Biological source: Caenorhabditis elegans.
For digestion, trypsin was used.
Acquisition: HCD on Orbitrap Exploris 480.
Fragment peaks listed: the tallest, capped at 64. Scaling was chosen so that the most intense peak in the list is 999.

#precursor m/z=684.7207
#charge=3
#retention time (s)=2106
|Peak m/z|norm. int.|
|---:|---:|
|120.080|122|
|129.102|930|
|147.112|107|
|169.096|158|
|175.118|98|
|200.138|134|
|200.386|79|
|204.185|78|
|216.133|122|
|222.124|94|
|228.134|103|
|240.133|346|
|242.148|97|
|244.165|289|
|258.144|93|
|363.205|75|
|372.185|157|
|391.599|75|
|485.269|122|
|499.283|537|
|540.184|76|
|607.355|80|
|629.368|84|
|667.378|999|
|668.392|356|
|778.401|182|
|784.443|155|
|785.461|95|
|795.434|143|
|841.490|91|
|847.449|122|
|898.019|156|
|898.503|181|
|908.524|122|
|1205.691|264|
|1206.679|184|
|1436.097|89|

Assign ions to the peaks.
120.08 F immonium, 129.10 y1-H2O, 147.11 y1, 169.10 internal PA, 200.14 internal NI-CO, 216.13 internal SK, 228.13 internal NI, 240.13 b2-H2O, 242.15 internal LQ, 244.17 y2, 258.14 b2, 363.21 internal FSK, 372.19 b3, 485.27 b4, 499.28 y5, 629.37 b11++, 667.38 y7, 778.40 y8-NH3, 784.44 y15++, 795.43 y8, 898.02 y17++, 908.52 y9, 1205.69 y12

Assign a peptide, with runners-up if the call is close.
EKNIFSKPSILQPAPGTPK (prob. 99%)

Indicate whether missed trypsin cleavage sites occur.
1 found, after K2.

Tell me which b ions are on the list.
b2, b3, b4 and b11.

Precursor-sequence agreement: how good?
Using the theoretical m/z of 684.7211, one obtains an error of -0.6 ppm.